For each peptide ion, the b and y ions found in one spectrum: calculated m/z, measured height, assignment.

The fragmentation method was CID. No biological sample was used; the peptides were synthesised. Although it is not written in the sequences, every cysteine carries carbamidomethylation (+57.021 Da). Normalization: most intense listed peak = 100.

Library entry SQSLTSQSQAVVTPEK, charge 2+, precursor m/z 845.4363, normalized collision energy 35
[276.155, 4%] <y2>
[303.130, 4%] <b3>
[373.208, 61%] <y3>
[416.214, 6%] <b4>
[436.248, 2%] <y8(2+)>
[474.256, 100%] <y4>
[479.764, 2%] <y9(2+)>
[517.262, 10%] <b5>
[573.324, 42%] <y5>
[587.309, 5%] <y11(2+)>
[604.294, 4%] <b6>
[637.833, 1%] <y12(2+)>
[672.393, 25%] <y6>
[694.375, 12%] <y13(2+)>
[732.352, 12%] <b7>
[737.891, 19%] <y14(2+)>
[743.430, 20%] <y7>
[801.920, 13%] <y15(2+)>
[819.384, 12%] <b8>
[871.488, 14%] <y8>
[947.443, 8%] <b9>
[958.520, 39%] <y9>
[1018.480, 8%] <b10>
[1086.579, 22%] <y10>
[1117.548, 25%] <b11>
[1173.611, 50%] <y11>
[1216.617, 69%] <b12>
[1274.659, 66%] <y12>
[1317.664, 40%] <b13>
[1387.743, 5%] <y13>
[1474.775, 12%] <y14>
[1543.760, 4%] <b15>

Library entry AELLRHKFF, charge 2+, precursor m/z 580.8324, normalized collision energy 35
[201.087, 4%] <b2>
[313.155, 12%] <y2>
[314.171, 5%] <b3>
[424.759, 62%] <b7(2+)>
[427.255, 1%] <b4>
[441.250, 7%] <y3>
[480.793, 24%] <y7(2+)>
[498.293, 100%] <b8(2+)>
[545.314, 4%] <y8(2+)>
[720.415, 12%] <b6>
[734.410, 6%] <y5>
[847.494, 5%] <y6>
[848.510, 25%] <b7>
[960.578, 3%] <y7>

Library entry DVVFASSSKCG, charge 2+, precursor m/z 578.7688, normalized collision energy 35
[215.103, 18%] <b2>
[236.070, 44%] <y2>
[269.618, 5%] <y5(2+)>
[313.134, 3%] <y6(2+)>
[314.171, 32%] <b3>
[348.653, 3%] <y7(2+)>
[364.165, 14%] <y3>
[422.187, 5%] <y8(2+)>
[451.197, 26%] <y4>
[461.239, 39%] <b4>
[471.721, 27%] <y9(2+)>
[521.255, 17%] <y10(2+)>
[532.277, 58%] <b5>
[538.229, 29%] <y5>
[541.253, 45%] <b10(2+)>
[619.309, 20%] <b6>
[625.261, 52%] <y6>
[696.298, 39%] <y7>
[706.341, 15%] <b7>
[793.373, 24%] <b8>
[843.367, 62%] <y8>
[921.468, 100%] <b9>
[942.435, 23%] <y9>